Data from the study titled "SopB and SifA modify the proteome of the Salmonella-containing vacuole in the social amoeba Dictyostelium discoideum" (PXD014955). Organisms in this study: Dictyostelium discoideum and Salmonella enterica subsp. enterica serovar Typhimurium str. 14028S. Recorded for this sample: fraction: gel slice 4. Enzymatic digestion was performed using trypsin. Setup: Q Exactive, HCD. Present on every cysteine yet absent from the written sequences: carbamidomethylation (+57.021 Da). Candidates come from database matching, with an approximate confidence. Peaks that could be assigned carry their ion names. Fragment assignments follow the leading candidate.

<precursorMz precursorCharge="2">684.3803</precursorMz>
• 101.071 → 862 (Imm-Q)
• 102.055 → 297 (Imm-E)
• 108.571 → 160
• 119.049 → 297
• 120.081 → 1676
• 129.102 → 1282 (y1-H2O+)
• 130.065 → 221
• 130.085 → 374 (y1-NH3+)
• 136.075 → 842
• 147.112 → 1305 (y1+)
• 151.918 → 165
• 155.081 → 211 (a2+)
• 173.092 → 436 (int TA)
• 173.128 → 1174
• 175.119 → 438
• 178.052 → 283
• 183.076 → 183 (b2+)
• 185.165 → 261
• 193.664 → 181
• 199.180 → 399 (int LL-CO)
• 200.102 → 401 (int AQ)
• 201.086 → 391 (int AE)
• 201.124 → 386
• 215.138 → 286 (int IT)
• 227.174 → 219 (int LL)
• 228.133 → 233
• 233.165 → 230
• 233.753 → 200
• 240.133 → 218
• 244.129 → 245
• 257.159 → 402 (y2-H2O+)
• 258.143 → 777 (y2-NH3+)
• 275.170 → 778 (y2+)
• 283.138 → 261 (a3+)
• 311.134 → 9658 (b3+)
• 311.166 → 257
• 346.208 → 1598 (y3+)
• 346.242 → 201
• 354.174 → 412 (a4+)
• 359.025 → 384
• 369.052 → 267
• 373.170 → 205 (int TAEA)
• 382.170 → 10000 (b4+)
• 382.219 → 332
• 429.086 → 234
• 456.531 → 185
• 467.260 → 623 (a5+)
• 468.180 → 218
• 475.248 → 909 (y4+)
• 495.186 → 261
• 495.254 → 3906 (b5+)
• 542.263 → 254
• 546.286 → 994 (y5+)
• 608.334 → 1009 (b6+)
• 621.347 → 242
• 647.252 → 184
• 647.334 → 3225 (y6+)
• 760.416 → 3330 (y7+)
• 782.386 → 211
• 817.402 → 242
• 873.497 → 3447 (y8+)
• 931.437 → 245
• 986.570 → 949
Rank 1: (-17.03)-QAQALLITAEAQK
P(correct): 0.99
Modifications: cyclisation to pyroglutamate on the N-terminus
Elemental formula: C60H102N16O20
Backbone bonds with an ion: 11 of 12
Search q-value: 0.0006
Protein match: Vacuolin-B (vacB, Q54WZ2)
Location: 516-528